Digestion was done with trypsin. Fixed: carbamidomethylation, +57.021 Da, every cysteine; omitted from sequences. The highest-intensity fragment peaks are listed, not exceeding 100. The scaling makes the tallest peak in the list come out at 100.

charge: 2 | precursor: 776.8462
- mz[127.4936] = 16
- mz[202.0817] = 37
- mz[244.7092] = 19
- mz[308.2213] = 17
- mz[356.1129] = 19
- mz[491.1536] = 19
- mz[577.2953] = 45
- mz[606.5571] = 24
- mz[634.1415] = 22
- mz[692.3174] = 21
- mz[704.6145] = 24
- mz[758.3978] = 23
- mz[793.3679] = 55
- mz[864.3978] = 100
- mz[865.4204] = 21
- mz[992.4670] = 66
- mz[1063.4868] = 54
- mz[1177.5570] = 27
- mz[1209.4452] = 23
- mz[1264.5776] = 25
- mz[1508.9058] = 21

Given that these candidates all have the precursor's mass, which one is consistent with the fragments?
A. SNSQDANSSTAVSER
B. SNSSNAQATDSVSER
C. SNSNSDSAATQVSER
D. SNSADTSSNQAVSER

B, peptide SNSSNAQATDSVSER. Count the b and y ions that match: 2 for A, 9 for B, 3 for C and 2 for D.

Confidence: near certain
Assigned peaks: 202.0817 -> b2, 577.2953 -> y5, 692.3174 -> y6, 793.3679 -> y7, 864.3978 -> y8, 992.4670 -> y9, 1063.4868 -> y10, 1177.5570 -> y11, 1264.5776 -> y12